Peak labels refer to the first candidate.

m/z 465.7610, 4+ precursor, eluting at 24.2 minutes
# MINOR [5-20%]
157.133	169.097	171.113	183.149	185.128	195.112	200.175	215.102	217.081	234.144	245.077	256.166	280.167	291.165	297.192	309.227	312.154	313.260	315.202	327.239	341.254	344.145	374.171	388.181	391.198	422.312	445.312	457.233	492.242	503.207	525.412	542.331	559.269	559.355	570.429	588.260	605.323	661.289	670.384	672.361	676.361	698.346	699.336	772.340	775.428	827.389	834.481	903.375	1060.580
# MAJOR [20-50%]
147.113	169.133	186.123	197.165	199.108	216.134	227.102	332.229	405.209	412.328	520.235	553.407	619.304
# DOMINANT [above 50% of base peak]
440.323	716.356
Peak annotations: 147.113 = y1 | 332.229 = y3 | 445.312 = y4 | 559.355 = y5 | 834.481 = y7 | 1060.580 = y9 | 216.134 = b2 | 315.202 = b3 | 559.269 = b5 | 672.361 = b6 | 542.331 = y5-NH3 | 670.384 = y6-NH3 | 199.108 = b2-NH3 | 297.192 = b3-H2O | 344.145 = int VDE | 374.171 = int PEF
Sequence: SKVDELKPEFQNIGKK, probability 99%
Chemical formula: C83H138N22O26; Bonds covered: 10 of 15; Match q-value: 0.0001; Protein match: Guanine nucleotide-binding protein subunit beta-like protein (MMYC01_202663, A0A175WCS6); Order not fixed by the main ion series: S1-K2, D4-E5, P8-E9, F10-Q11, G14-K15

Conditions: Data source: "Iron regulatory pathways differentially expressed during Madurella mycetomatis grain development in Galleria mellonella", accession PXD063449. Species: Madurella mycetomatis. Mycelia grown 7 days in iron-deplete medium, ground in liquid nitrogen, SDS lysis, FASP tryptic digest; 250 ng peptides on Dionex RSLCnano with Q Exactive, 2 h 13 min gradient, Top15 DDA; Proteome Discoverer search. The sample was digested using trypsin. Peptides were fragmented with HCD and the spectra were recorded on Q Exactive.